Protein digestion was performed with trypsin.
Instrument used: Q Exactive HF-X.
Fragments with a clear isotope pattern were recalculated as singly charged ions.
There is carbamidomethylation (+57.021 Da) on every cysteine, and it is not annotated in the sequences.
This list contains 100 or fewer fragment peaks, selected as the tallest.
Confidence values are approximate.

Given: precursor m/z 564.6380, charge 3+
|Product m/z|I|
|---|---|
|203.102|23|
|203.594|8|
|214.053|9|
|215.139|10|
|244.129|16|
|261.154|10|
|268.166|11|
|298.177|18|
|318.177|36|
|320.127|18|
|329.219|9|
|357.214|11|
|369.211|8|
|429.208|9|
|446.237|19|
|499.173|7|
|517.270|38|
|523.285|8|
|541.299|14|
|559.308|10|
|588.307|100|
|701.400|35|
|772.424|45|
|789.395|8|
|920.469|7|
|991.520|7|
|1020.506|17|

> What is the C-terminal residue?
Lysine [K].

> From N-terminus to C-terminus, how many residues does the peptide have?
Its length is 18 residues.

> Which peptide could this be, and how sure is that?
TTLTAAITM(+15.99)ALAAQGGGK - near certain

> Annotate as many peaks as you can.
b2 (203.10); int(TL) (215.14); y3-NH3 (244.13); y3 (261.15); b3-H2O (298.18); y4 (318.18); int(TM(+15.99)A) (320.13); int(LTAA) (357.21); y5-NH3 (429.21); y5 (446.24); y6 (517.27); b6-H2O (541.30); b6 (559.31); y7 (588.31); y8 (701.40); y9 (772.42); b9 (920.47); b10 (991.52); y11 (1020.51)